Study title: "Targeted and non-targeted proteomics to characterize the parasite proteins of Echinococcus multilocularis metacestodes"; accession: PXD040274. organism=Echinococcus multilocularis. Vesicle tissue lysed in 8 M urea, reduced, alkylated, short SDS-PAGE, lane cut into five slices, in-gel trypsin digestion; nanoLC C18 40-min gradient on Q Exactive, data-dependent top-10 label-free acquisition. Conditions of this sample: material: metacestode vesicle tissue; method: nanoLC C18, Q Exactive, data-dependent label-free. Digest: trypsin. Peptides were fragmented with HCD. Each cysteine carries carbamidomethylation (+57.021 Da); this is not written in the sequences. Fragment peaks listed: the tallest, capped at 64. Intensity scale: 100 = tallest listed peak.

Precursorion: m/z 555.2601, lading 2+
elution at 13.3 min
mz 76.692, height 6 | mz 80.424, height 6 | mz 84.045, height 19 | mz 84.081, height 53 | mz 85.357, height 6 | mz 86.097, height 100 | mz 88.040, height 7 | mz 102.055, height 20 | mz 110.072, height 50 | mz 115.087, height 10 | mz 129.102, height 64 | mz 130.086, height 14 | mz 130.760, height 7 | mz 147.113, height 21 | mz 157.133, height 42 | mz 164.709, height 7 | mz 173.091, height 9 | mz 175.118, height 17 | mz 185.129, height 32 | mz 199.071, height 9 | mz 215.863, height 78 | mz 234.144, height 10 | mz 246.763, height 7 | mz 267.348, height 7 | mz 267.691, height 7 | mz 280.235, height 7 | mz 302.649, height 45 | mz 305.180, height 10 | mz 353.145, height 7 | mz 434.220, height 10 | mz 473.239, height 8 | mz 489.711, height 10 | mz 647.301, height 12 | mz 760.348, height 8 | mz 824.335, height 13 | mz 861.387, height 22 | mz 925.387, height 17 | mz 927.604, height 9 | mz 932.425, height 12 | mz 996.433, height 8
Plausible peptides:
1. IATNM(ox)EEASK, firm, 99%
Theoretical neutral mass: 1108.5070 Da
Mass error: -1.3 ppm
Matched intensity: 60%
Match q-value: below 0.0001
Source protein: Succinate--CoA ligase [ADP-forming] subunit beta, mitochondrial (EmuJ_000519200, A0A068XZR5)
Location: 46-55
Order not fixed by the main ion series: N4-E6
Marked peaks: 84.045 is immonium E-H2O, 84.081 is immonium K-NH3, 86.097 is immonium L/I, 102.055 is immonium E, 129.102 is y1-H2O, 130.086 is y1-NH3, 147.113 is y1, 157.133 is a2, 185.129 is b2, 234.144 is y2, 305.180 is y3, 434.220 is y4, 489.711 is y9-H2O(2+), 760.348 is y7-CH4SO, 824.335 is y7, 861.387 is y8-CH4SO, 925.387 is y8, 932.425 is y9-CH4SO, 996.433 is y9